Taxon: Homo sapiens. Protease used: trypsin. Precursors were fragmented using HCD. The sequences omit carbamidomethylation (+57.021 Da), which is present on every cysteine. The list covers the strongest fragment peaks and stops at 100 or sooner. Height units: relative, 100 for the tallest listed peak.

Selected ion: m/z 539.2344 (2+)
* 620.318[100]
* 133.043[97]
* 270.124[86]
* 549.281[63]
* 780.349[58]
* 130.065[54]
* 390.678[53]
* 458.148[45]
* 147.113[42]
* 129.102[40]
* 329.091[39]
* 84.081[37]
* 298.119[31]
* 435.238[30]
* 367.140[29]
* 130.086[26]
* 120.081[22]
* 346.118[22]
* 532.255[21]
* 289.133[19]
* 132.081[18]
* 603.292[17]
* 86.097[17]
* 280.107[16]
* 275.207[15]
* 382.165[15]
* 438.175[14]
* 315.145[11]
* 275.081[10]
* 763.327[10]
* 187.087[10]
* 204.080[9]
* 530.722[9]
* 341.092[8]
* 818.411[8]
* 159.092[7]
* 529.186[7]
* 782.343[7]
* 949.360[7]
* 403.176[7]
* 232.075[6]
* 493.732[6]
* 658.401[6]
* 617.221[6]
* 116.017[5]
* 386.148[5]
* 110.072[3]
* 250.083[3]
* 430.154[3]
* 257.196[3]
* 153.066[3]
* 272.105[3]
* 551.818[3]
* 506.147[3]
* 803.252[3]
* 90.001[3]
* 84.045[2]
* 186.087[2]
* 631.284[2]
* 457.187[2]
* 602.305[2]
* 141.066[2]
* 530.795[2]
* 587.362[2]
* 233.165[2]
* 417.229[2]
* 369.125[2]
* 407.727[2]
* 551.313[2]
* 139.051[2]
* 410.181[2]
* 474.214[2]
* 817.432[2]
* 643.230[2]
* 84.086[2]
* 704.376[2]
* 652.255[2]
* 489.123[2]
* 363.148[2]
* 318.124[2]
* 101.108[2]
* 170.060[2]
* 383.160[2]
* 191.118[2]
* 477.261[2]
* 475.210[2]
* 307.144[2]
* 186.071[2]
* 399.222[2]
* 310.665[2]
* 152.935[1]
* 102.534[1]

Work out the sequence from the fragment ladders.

The 2+ precursor at m/z 539.2344 corresponds to a neutral mass of 1076.454 Da.

y ions, from the C-terminus, starting at water plus a proton (19.018):
y1 147.113: +128.095 = K
y2 275.207: +128.094 = K
y3 435.238: +160.031 = C(+57.02)
y4 549.281: +114.043 = N
y5 620.318: +71.037 = A
y6 780.349: +160.031 = C(+57.02)
End of the y ladder to MH+: 297.11 = residues left unassigned

Reading from the N-terminal end, the b series starts at a proton (1.007):
b ion 298.119: +297.112 = residues left unassigned
b ion 458.148: +160.029 = C(+57.02)
b ion 529.186: +71.038 = A
b ion 643.230: +114.044 = N
b ion 803.252: +160.022 = C(+57.02)
From the last b ion up to MH+ less water: 256.20 = a mass that would fit K + K

These steps get as far as (297.112 Da)CANCKK, leaving the gaps open.

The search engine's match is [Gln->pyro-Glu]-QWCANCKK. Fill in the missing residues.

[Gln->pyro-Glu]-QW weighs 297.111, for the gap of 297.112.
Whole peptide: calculated 1076.453 Da, measured 1076.454.

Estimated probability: 99%
Interpreted peaks:
  147.113 y1
  275.207 y2
  435.238 y3
  549.281 y4
  620.318 y5
  310.665 y5++
  780.349 y6
  390.678 y6++
  298.119 b2
  458.148 b3
  529.186 b4
  643.230 b5
  803.252 b6
  129.102 y1-H2O
  130.086 y1-NH3
  257.196 y2-H2O
  417.229 y3-H2O
  532.255 y4-NH3
  603.292 y5-NH3
  763.327 y6-NH3
  382.165 y6-NH3++
  280.107 b2-H2O
  84.045 a1
  270.124 a2
  430.154 a3
  530.722 precursor-NH3++
  186.087 internal AN
  204.080 internal CA-CO
  232.075 internal CA
  275.081 internal NC
  289.133 internal CK
  346.118 internal CAN
  403.176 internal NCK
  474.214 internal ANCK
  506.147 internal CANC
  84.081 imm K-NH3
  101.108 imm K
  133.043 imm C(cam)
  159.092 imm W